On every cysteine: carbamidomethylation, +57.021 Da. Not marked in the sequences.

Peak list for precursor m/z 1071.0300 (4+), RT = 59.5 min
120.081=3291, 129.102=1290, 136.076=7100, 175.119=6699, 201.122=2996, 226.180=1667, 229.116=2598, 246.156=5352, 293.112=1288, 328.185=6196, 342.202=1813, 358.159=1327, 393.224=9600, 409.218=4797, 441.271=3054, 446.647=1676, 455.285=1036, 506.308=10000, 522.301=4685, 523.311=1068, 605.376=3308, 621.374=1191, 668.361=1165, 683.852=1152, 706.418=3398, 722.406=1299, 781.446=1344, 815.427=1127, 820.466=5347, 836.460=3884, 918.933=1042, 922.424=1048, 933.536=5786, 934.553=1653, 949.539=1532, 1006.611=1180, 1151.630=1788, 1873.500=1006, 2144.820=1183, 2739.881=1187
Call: (ac)-EEVELPVEKVDIIISEWMGYCLFYESMLNTVLYAR
P(correct): 60%
Also possible: something else [40%]
Fragment ions: imm. F 120.081; imm. Y 136.076; y1+ 175.119; y2+ 246.156; int VDI 328.185; int VEL 342.202; int EVE 358.159; y3+ 409.218; int VDII 441.271; int DIII 455.285; y4+ 522.301; y5+ 621.374; int PVEKVD 668.361; y7+ 836.460; y8+ 949.539

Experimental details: The sample was taken from Homo sapiens. The fragmentation method was HCD.